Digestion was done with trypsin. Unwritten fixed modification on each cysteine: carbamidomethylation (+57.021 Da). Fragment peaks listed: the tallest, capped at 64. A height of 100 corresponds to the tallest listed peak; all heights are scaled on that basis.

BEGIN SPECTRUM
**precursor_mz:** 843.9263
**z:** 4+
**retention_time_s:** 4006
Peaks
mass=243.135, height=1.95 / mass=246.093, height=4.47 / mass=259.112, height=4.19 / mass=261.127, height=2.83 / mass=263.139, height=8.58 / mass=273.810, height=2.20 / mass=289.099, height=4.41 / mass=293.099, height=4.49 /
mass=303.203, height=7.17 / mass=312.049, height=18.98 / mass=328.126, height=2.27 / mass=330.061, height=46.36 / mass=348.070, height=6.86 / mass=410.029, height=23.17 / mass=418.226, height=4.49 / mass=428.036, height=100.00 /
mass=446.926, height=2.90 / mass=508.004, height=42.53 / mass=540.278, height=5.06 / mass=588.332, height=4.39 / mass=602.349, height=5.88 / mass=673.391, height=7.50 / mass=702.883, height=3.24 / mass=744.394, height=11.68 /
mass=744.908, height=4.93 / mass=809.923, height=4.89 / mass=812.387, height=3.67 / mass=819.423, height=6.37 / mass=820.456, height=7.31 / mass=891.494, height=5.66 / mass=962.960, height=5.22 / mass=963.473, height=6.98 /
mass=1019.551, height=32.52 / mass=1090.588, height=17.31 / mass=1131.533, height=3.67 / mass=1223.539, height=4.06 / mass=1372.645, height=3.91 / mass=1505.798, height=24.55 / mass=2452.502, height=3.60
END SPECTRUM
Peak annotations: 303.203 -> y3 +GVK | 418.226 -> y4 +D | 602.349 -> y6 +AI | 673.391 -> y7 +A | 820.456 -> y8 +F | 891.494 -> y9 +A | 1019.551 -> y11 +GA | 1090.588 -> y12 +A | 702.883 -> b13(2+) | 1505.798 -> b14 +T | 962.960 -> b17(2+) +MCQ | 744.394 -> b14-H2O(2+) | 809.923 -> b15-H2O(2+)
First choice: SLLKPEHQGLATETMCQMNLAGAAFAAIDGVK
Chance of being right: 90%
Modifications: only the fixed ones | Calculated mass: 3371.6676 Da | Mass error: +2.5 ppm | Matched intensity: 30% | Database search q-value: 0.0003 | Order not fixed by the main ion series: S1-E13, M15-Q17, M18-L20, G22-A23, A27-I28, G30-K32